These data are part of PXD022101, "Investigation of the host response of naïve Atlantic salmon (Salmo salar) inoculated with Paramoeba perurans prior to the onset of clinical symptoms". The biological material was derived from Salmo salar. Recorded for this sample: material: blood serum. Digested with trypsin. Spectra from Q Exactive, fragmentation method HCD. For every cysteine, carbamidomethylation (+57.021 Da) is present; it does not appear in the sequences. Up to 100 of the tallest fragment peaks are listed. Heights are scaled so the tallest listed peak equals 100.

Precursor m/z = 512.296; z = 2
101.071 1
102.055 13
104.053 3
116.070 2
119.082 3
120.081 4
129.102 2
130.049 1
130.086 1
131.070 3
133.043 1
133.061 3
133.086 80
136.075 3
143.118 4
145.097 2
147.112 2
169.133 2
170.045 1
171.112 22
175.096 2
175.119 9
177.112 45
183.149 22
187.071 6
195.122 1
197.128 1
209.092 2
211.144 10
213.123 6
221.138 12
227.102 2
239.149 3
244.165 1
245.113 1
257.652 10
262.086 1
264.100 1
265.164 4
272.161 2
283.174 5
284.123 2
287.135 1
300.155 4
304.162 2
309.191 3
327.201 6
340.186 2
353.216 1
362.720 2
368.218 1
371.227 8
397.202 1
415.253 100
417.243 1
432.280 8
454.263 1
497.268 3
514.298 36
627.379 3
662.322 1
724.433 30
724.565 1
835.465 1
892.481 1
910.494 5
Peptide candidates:
1) LGEPIPIER (confidence 99%)
Modifications: none
Calculated mass: 1022.5760 Da
Backbone bonds with an ion: 8 of 8
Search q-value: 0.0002
Order taken from the database: none
Peaks accounted for:
ion	m/z
y1 +R	175.119
y2 +E	304.162
y3 +I	417.243
y4 +P	514.298
y4^2	257.652
y5 +I	627.379
y6 +P	724.433
y6^2	362.720
y8 +GE	910.494
b2 +LG	171.112
b3 +E	300.155
b4 +P	397.202
y2-NH3	287.135
y4-NH3	497.268
y7-H2O	835.465
y8-H2O	892.481
a2	143.118
a3	272.161
internal GEP	284.123
internal EPI	340.186
imm. E	102.055